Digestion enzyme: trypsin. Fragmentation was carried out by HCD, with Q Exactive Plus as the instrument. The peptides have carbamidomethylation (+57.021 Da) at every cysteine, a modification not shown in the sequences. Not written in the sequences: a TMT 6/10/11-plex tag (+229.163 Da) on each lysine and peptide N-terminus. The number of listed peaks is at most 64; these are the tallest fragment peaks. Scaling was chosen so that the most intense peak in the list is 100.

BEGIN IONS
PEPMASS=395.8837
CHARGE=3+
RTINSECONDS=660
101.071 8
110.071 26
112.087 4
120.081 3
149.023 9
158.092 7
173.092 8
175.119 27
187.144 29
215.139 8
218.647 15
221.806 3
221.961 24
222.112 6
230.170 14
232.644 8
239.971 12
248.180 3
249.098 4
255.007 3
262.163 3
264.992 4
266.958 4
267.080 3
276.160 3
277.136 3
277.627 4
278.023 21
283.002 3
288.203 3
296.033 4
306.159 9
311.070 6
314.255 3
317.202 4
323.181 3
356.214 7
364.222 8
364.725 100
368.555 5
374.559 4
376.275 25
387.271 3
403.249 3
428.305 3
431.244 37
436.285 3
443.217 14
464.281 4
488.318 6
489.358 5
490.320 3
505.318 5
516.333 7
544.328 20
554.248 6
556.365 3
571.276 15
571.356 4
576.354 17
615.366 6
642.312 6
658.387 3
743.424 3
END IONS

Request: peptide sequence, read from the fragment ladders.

Neutral mass 1184.629 Da (precursor m/z 395.8837, 3+).

y ions read from the C-terminal end; the starting point is water plus a proton (19.018):
y1 175.119: +156.101 = R
y2 306.159: +131.040 = M
y3 443.217: +137.058 = H
y4 571.276: +128.059 = Q
y5 642.312: +71.036 = A
How far from the last y ion to MH+? 543.32 = residues left unassigned

b series, read from the N-terminus, beginning at a proton (1.007):
b1 317.202: +316.195 = S with the terminal +229.16
b2 431.244: +114.042 = N
b3 544.328: +113.084 = L/I
b4 615.366: +71.038 = A
b5 743.424: +128.058 = Q
MH+ minus water minus the last b ion: 424.20 = residues left unassigned

Calculated mass 1184.629 Da; matched peptide SNLAQHMR. The masses do not tell L from I, so that choice is not read from the ladders.

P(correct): 99%
Assigned peaks:
  175.119 y1
  306.159 y2
  443.217 y3
  222.112 y3^2+
  571.276 y4
  642.312 y5
  317.202 b1
  431.244 b2
  544.328 b3
  615.366 b4
  743.424 b5
  158.092 y1-NH3
  554.248 y4-NH3
  277.627 y4-NH3^2+
  403.249 a2
  516.333 a3
  101.071 imm. Q
  110.071 imm. H
  112.087 imm. R-NH3
  230.170 tag ion